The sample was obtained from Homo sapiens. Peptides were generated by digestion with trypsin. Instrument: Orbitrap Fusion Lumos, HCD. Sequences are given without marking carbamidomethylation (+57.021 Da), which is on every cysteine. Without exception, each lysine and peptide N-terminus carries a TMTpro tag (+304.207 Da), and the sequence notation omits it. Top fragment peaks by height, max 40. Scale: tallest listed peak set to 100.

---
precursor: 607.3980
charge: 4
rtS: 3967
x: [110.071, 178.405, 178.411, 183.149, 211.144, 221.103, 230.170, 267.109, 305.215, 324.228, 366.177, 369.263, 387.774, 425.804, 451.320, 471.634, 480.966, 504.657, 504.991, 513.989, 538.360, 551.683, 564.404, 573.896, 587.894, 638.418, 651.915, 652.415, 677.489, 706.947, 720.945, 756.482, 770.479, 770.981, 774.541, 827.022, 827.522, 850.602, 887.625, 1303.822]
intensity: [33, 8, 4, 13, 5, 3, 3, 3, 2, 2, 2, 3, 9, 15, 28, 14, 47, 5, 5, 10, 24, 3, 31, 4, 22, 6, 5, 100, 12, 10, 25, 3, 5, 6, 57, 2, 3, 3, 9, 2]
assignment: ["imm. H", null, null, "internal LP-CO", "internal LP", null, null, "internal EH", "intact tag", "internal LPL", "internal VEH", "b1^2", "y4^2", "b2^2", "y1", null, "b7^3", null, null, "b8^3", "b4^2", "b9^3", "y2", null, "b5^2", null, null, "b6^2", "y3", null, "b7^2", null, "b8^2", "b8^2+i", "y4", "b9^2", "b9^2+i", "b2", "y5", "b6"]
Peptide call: KLPQVEHVLPLLK
Reliability: very high, 99%
Could also be: -
Backbone bonds with an ion: 11 of 12
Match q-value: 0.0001
Protein: Exosome RNA helicase MTR4 (MTREX, P42285)
Species: Homo sapiens